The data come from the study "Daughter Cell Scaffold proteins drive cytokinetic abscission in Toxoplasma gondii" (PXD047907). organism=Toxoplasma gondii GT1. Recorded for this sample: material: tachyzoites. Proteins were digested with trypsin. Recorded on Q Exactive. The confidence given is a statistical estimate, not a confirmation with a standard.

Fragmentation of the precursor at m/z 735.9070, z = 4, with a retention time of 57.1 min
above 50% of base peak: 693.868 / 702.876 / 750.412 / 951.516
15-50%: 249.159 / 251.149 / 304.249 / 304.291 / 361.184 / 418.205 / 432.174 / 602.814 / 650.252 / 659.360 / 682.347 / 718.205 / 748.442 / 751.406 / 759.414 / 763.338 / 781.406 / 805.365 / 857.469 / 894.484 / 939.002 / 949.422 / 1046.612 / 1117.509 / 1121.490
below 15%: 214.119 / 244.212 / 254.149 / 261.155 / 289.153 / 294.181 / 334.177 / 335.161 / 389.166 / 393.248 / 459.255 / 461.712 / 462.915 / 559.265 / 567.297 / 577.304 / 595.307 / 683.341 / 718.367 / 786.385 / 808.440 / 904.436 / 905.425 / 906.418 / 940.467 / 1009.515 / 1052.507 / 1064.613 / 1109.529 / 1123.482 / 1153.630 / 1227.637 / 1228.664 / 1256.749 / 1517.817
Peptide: HLLDRIPGC(cam)AALSLPVYIGLVSSDVFK, secure
Mass error: +1.6 ppm | Explained intensity: 59% | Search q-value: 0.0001 | Stretches of unproven order: H1-L2, L3-R5, P7-A10, P15-V16, S23-D24, F26-K27
Peak identities: 251.149: b2 | 289.153: y5-18(2+) | 294.181: y2 | 334.177: int. YIG | 389.166: int. VSSD | 393.248: y3 | 567.297: b10(2+) | 577.304: y5-18 | 595.307: y5 | 602.814: b11(2+) | 659.360: b12(2+) | 682.347: y6 | 693.868: b13-18(2+) | 702.876: b13(2+) | 748.442: b6 | 750.412: b14-18(2+) | 759.414: b14(2+) | 781.406: y7 | 857.469: b16(2+) | 894.484: y8 | 939.002: b17(2+) | 951.516: y9 | 1064.613: y10 | 1153.630: y22(2+) | 1517.817: b14